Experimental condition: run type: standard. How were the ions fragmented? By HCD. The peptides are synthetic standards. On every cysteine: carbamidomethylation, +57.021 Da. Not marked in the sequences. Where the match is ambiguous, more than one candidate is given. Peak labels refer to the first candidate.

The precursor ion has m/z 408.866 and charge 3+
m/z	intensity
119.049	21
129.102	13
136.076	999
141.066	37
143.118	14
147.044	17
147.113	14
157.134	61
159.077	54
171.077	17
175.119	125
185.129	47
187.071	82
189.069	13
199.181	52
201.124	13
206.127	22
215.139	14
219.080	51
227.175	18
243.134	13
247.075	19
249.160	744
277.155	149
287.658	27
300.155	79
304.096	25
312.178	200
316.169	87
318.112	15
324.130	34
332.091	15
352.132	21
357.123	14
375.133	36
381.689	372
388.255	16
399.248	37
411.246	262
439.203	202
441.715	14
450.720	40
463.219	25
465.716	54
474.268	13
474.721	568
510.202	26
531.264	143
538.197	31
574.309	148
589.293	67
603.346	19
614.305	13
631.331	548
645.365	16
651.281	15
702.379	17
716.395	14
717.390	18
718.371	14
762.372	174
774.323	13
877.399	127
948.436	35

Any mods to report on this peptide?
No, none to report.

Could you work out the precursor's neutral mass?
By the relation M = (m/z − 1.00728) × 3, M is 1223.576 Da.

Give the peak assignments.
136.076,Y immonium
249.160,a(2)+
474.721,y(8)++
631.331,y(5)+
381.689,y(6)++
411.246,y(3)+
439.203,y(7)++
312.178,y(2)+
762.372,y(6)+
277.155,b(2)+
574.309,y(4)+
531.264,y(9)++
877.399,y(7)+
175.119,y(1)+
316.169,y(5)++
187.071,AD internal
300.155,LAD internal
157.134,LA-CO internal
465.716,y(8)-H2O++
159.077,AD-CO internal
219.080,DM-CO internal
185.129,LA internal
375.133,ADMG internal
948.436,y(8)+
287.658,y(4)++
304.096,DMG internal
463.219,b(4)+
206.127,y(3)++
352.132,MGY internal
247.075,DM internal
651.281,b(6)+
318.112,ADM internal
189.069,MG internal
614.305,y(5)-NH3+

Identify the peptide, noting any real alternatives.
YLADMGYVHR (confident)

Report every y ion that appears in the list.
y1, y2, y3, y4, y5, y6, y7, y8 and y9.

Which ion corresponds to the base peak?
m/z 136.076 represents Y immonium, namely the immonium ion of tyrosine.

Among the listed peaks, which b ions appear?
b2, b4 and b6.

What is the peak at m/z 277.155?
The ion b(2)+ accounts for m/z 277.155: the first 2 residues (YL), charge 1+.